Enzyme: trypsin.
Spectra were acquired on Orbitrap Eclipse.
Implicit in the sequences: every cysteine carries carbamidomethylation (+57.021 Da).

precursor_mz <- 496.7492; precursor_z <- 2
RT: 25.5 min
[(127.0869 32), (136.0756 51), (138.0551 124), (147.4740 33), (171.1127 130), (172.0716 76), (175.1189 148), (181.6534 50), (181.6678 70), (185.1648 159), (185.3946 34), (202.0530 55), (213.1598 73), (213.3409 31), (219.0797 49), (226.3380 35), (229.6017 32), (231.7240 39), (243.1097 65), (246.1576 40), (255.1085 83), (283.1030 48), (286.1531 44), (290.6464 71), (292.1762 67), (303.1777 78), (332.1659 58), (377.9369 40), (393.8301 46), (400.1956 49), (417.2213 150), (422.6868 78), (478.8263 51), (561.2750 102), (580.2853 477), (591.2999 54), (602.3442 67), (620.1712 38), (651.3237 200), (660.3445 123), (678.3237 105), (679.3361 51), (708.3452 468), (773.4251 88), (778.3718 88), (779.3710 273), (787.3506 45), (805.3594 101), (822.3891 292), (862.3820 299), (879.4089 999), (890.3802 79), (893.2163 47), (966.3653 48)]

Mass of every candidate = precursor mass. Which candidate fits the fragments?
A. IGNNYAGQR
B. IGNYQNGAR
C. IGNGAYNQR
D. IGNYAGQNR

Best fit: C

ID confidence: secure, 99%
Fragment matches: y1 = 175.12, y2 = 303.18, y3 = 417.22, y4 = 580.29, y4++ = 290.65, y5 = 651.32, y6 = 708.35, y7 = 822.39, y8 = 879.41, b2 = 171.11, y2-NH3 = 286.15, y3-NH3 = 400.20, y7-NH3 = 805.36, y8-NH3 = 862.38, internal GN = 172.07, internal NQ = 243.11, immonium Y = 136.08